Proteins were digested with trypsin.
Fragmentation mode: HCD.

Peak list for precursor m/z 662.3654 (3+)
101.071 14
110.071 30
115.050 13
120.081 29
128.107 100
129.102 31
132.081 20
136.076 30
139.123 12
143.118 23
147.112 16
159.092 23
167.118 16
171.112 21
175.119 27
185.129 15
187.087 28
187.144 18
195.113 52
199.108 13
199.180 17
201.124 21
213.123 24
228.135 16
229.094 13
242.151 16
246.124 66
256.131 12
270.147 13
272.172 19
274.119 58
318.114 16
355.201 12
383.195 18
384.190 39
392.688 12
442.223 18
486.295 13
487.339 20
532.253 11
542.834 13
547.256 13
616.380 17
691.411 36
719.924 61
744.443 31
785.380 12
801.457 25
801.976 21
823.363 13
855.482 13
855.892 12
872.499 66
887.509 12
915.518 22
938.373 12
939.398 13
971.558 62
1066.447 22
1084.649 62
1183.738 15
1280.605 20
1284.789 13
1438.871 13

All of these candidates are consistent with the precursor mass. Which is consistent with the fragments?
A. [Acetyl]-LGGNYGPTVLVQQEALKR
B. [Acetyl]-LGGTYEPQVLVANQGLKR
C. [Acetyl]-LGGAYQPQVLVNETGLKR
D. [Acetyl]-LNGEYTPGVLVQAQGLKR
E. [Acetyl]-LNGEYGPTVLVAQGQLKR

Final answer: A, [Acetyl]-LGGNYGPTVLVQQEALKR.

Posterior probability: 99%
What each peak is:
ion	m/z
imm. Q	101.071
internal-GG	115.050
a1	128.107
imm. Y	136.076
internal-PT-CO	171.112
y1	175.119
a2	185.129
b2-H2O	195.113
internal-PT	199.108
internal-TV	201.124
b2	213.123
internal-VQ	228.135
internal-GGN	229.094
a3	242.151
internal-GPT	256.131
b3	270.147
internal-GPTV	355.201
b4	384.190
y8 2+	486.295
y4	487.339
y9 2+	542.834
b5	547.256
y5	616.380
y12 2+	691.411
y13 2+	719.924
y6	744.443
y14 2+	801.457
y7-NH3	855.482
y7	872.499
y8	971.558
y9	1084.649
y10	1183.738
y11	1284.789